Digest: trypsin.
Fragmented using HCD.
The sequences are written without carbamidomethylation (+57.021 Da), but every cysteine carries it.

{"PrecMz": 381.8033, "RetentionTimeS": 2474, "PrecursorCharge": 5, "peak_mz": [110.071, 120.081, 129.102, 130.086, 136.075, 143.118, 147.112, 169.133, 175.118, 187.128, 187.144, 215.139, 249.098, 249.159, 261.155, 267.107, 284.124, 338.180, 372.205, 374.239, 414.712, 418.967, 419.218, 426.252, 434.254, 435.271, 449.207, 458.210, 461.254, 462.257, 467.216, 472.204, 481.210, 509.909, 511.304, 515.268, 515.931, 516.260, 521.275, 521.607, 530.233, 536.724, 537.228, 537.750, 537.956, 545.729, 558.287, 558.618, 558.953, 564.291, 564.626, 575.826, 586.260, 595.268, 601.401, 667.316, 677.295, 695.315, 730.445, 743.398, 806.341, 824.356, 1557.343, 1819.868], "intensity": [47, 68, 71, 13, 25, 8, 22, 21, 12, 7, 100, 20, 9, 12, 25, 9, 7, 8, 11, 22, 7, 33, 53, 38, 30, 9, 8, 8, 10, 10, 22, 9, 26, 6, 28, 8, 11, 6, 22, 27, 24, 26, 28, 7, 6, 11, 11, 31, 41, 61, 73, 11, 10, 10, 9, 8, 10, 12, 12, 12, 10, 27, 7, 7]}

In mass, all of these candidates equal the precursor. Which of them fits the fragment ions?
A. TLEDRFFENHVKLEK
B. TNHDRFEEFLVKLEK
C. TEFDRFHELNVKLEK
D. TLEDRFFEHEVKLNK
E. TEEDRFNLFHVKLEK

Candidate D. A count of matched b and y ions gives 5 for A, 1 for B, 3 for C, 9 for D and 1 for E.

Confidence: very strong
Fragment assignments:
187.14 → a2
564.63 → y13+++ M+1
129.10 → y1-H2O
120.08 → imm(F)
564.29 → y13+++
110.07 → imm(H)
434.25 → y7++
521.61 → y12+++ M+1
261.16 → y2
374.24 → y3
521.28 → y12+++
147.11 → y1
215.14 → b2
130.09 → y1-NH3
730.45 → y6
601.40 → y5